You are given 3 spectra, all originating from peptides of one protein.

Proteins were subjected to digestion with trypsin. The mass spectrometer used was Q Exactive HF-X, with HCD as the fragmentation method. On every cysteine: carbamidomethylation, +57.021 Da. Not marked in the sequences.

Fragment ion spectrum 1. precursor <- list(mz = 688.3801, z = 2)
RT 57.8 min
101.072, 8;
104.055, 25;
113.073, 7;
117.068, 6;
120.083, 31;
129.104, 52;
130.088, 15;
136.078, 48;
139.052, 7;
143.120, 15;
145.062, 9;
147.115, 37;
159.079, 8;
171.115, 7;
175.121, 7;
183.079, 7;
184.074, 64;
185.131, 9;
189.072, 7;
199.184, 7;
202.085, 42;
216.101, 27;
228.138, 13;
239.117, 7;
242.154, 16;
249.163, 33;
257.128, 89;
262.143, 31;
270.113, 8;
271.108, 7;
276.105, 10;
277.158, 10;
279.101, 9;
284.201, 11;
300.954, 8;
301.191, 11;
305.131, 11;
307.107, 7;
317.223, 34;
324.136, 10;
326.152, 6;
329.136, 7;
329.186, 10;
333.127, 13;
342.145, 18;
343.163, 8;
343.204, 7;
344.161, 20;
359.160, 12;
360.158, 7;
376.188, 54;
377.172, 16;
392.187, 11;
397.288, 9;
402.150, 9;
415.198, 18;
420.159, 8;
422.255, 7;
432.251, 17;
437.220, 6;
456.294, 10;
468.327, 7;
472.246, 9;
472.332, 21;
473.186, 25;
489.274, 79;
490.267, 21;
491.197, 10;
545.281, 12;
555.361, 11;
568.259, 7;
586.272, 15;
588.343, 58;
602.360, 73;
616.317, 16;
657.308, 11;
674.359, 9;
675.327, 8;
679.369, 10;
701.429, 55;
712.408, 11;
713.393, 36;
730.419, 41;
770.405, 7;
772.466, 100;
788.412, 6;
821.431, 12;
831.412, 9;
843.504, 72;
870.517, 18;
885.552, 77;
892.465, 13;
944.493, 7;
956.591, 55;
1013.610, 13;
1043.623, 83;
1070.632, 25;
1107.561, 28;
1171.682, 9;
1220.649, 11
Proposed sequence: GSGMSALALVLNDK
Estimated confidence: 90%
Identified fragments: imm M 104.055 | a2 117.068 | y1-H2O 129.104 | y1-NH3 130.088 | b2 145.062 | y1 147.115 | internal SA 159.079 | b3-H2O 184.074 | internal AL 185.131 | internal GM 189.072 | b3 202.085 | internal LN 228.138 | y2 262.143 | internal SGM 276.105 | internal ALV 284.201 | a4 305.131 | b4 333.127 | internal LND 343.163 | internal SALA 343.204 | y3-NH3 359.160 | y3 376.188 | internal LALV 397.288 | b5-H2O 402.150 | b5 420.159 | y4-NH3 472.246 | b6-H2O 473.186 | y4 489.274 | b6 491.197 | b7-H2O 586.272 | y5 588.343 | b8-H2O 657.308 | b8 675.327 | p-H2O^2+ 679.369 | y6 701.429 | y7 772.466 | b9 788.412 | y8 885.552 | y9 956.591 | y10 1043.623

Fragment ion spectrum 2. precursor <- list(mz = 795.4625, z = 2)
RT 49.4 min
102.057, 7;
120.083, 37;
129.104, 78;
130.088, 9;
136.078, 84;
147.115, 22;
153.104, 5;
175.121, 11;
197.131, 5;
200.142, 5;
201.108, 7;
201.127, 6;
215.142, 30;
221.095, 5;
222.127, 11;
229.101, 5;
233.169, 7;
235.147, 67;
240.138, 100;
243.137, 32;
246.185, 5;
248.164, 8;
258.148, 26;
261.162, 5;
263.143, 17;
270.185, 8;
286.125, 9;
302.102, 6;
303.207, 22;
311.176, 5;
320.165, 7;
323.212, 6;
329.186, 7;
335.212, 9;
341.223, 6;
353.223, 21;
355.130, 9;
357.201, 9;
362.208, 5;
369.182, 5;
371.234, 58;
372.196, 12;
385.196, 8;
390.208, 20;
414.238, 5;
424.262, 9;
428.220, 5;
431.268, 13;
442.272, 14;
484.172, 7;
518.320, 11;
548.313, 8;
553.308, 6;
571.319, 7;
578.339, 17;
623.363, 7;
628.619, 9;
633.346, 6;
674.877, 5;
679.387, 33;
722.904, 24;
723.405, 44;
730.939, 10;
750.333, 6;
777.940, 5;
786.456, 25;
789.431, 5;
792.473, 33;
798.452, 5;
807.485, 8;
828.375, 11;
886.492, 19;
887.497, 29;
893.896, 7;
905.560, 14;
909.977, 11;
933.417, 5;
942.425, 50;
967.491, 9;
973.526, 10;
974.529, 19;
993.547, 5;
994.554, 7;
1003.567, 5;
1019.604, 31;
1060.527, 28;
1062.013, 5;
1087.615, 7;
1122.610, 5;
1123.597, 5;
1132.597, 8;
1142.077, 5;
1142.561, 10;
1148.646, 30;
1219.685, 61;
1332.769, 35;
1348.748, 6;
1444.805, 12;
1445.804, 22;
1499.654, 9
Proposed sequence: EKIAENLLTFQGVK
Estimated confidence: 99%
Identified fragments: a1 102.057 | imm F 120.083 | y1-H2O 129.104 | y1-NH3 130.088 | y1 147.115 | internal LT-H2O 197.131 | internal LT 215.142 | b2-H2O 240.138 | y2 246.185 | b2 258.148 | y3 303.207 | internal NLL 341.223 | b3-H2O 353.223 | b3 371.234 | y4-NH3 414.238 | b4-H2O 424.262 | internal IAEN 428.220 | y4 431.268 | b4 442.272 | b5-H2O 553.308 | b5 571.319 | y5 578.339 | y6 679.387 | y13^2+ 730.939 | p-H2O^2+ 786.456 | y7 792.473 | b7 798.452 | y8 905.560 | y9 1019.604 | y10 1148.646 | y11 1219.685 | y12 1332.769
Likely co-fragmented peptide: VYGEDGGQMPPKEADALTTFVR (3+), giving y1 175.121 | b2 263.143 | b3 320.165 | y5 623.363 | y7 807.485 | y9 993.547 | y13 1444.805

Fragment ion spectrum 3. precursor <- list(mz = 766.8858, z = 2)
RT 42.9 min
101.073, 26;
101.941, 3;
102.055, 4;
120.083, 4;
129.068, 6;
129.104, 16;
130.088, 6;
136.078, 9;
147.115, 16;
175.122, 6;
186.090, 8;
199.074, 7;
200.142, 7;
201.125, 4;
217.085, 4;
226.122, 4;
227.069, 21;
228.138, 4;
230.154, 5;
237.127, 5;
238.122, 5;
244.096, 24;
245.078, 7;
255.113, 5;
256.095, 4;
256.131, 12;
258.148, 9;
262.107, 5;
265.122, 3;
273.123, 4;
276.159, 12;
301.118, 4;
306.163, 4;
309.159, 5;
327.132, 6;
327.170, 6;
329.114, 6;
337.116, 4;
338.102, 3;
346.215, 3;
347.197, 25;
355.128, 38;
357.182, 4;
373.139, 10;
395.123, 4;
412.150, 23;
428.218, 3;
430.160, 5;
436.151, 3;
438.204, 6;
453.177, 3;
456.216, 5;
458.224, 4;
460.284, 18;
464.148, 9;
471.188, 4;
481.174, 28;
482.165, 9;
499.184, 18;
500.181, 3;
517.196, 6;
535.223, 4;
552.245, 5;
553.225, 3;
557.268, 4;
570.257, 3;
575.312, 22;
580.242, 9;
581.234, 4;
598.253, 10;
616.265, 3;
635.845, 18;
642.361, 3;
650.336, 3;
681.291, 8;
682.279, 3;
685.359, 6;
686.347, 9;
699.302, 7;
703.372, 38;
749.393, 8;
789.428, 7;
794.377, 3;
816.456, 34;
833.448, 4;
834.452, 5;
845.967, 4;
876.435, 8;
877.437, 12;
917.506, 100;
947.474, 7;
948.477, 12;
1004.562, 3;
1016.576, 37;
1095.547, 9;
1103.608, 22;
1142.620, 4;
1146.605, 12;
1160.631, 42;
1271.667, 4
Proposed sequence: EDQGSVTIQDLAEK
Estimated confidence: 99%
Identified fragments: imm Q 101.073 | a1 102.055 | y1-H2O 129.104 | y1-NH3 130.088 | y1 147.115 | internal QG 186.090 | internal VT 201.125 | a2 217.085 | b2-H2O 227.069 | internal DQ 244.096 | b2 245.078 | internal QGS-H2O 255.113 | y2-H2O 258.148 | internal QGS 273.123 | y2 276.159 | internal DQG 301.118 | y3 347.197 | b3-H2O 355.128 | internal IQD 357.182 | b3 373.139 | b4-H2O 412.150 | internal QDLA 428.218 | b4 430.160 | y4 460.284 | b5-H2O 499.184 | b5 517.196 | y5 575.312 | b6-H2O 598.253 | b6 616.265 | y12-H2O^2+ 635.845 | y6-H2O 685.359 | y6-NH3 686.347 | b7-H2O 699.302 | y6 703.372 | y7 816.456 | y8 917.506 | y9 1016.576 | y10 1103.608 | y11-H2O 1142.620 | y11 1160.631 | y12-NH3 1271.667

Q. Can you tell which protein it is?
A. UDP-N-acetylmuramate--L-alanine ligase (murC, A0AAW8RB66, Carnobacterium divergens).

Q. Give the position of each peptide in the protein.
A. GSGMSALALVLNDK (14-27), EKIAENLLTFQGVK (286-299), EDQGSVTIQDLAEK (379-392).

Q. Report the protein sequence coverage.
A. That is 42 of 443 residues, so 9%.